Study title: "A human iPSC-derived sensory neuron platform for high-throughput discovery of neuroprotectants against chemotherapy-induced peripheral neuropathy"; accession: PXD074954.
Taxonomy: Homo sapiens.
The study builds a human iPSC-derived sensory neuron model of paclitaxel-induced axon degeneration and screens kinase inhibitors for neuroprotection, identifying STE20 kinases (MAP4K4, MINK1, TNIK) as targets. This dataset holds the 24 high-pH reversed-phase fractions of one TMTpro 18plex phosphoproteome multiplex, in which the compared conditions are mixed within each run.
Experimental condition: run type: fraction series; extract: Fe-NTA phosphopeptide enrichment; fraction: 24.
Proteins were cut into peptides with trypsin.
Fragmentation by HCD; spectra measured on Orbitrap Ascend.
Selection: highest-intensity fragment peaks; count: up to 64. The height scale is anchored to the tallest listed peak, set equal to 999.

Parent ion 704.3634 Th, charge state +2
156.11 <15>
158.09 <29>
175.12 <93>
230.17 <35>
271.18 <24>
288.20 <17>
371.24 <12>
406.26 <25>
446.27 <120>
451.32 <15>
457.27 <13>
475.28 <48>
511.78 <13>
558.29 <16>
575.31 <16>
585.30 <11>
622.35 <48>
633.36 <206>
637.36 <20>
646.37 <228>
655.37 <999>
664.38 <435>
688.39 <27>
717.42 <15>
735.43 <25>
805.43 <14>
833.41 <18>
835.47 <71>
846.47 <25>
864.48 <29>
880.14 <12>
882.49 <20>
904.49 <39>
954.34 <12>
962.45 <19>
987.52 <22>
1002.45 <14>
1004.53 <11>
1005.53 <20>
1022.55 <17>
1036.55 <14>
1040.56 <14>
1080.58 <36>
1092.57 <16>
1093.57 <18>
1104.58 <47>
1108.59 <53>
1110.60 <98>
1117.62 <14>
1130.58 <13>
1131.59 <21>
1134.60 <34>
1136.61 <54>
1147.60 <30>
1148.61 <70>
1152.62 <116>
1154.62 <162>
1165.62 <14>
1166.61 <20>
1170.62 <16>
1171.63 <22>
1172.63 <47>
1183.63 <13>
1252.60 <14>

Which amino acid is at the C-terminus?
Residue: arginine (R).

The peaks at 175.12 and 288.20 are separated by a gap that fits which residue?
Here the gap is 113.08, a match for leucine or isoleucine (L/I) with its residue mass of 113.08.

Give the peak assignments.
[(175.12, "y1 +R"), (288.20, "y2 +L"), (446.27, "y4 +GT"), (575.31, "y5 +E"), (688.39, "y6 +L"), (835.47, "y7 +F"), (406.26, "b1 +[+304.2071]-T"), (833.41, "b4 +S[+79.9663]FL"), (962.45, "b5 +E"), (158.09, "y1-NH3"), (271.18, "y2-NH3"), (371.24, "y3-H2O"), (558.29, "y5-NH3"), (904.49, "y8-H3PO4"), (475.28, "b2-H3PO4"), (622.35, "b3-H3PO4"), (735.43, "b4-H3PO4"), (864.48, "b5-H3PO4"), (1022.55, "b7-H3PO4"), (655.37, "precursor-H3PO4++")]

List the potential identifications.
[+304.2071]-TS[+79.9663]FLEGTLR
Assignment confidence: 99%

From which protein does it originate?
Unconventional myosin-X (MYO10, Q9HD67), residues 1882 to 1890.

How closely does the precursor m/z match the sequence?
Theoretical m/z 704.3638; mass error -0.6 ppm.